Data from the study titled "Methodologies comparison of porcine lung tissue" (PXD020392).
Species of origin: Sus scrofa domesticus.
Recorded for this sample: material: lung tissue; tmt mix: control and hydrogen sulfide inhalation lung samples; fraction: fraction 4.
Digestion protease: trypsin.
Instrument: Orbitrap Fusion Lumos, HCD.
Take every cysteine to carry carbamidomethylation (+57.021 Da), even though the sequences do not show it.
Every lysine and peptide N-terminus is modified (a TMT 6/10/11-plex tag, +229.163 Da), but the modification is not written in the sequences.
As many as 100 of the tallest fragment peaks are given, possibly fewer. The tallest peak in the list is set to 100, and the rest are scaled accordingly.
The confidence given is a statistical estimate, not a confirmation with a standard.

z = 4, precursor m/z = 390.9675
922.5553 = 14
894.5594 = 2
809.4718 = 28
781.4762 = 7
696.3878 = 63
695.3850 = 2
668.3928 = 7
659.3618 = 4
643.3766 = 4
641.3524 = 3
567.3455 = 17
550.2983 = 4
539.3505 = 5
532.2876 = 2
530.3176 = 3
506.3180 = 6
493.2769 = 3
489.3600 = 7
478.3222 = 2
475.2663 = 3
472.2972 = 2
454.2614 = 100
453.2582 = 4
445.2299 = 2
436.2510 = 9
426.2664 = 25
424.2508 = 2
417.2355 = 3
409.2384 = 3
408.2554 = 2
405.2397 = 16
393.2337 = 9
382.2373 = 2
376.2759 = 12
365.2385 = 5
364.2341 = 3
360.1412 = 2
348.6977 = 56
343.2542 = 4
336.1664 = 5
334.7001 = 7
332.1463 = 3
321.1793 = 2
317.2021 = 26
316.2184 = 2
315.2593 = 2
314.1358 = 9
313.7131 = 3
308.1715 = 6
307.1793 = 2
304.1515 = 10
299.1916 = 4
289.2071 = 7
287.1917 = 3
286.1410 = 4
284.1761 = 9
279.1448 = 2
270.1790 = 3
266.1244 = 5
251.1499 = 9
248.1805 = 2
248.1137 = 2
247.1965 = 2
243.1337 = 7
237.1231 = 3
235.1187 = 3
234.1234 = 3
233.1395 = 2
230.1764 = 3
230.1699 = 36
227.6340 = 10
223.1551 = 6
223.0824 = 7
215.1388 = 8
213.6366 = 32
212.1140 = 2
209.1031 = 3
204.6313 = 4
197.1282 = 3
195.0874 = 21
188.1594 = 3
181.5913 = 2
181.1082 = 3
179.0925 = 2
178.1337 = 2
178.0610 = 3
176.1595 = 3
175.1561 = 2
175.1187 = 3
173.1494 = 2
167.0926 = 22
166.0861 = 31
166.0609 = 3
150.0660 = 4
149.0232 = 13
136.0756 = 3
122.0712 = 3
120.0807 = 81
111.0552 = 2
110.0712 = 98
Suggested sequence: SHIEIIHGHAAF [99%]
Mods: only the fixed ones | Elemental formula: C69[13C]4H110N19[15N]O18 | Calculated monoisotopic mass: 1559.8412 Da | Explained intensity: 74% | Bond coverage: 8 of 11 | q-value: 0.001 | Observed mass: 1559.841 Da | Specificity: one end was not made by the enzyme
Ions assigned:
110.0712	immonium H
120.0807	immonium F
166.0861	y1
167.0926	internal HG-CO
181.1082	internal HA-CO
195.0874	internal HG
209.1031	internal HA
215.1388	internal IE-CO
223.1551	internal HI-CO
227.6340	b2 2+
230.1699	whole tag
237.1231	y2
243.1337	internal IE
251.1499	internal HI
266.1244	internal GHA
284.1761	b3 2+
289.2071	a1
308.1715	internal IHG
317.2021	b1
332.1463	internal HGH
348.6977	b4 2+
364.2341	internal IIH
405.2397	b5 2+
426.2664	a2
436.2510	b2-H2O
445.2299	internal IHGH
454.2614	b2
493.2769	internal HIEI
539.3505	a3
567.3455	b3
668.3928	a4
696.3878	b4
781.4762	a5
809.4718	b5
894.5594	a6
922.5553	b6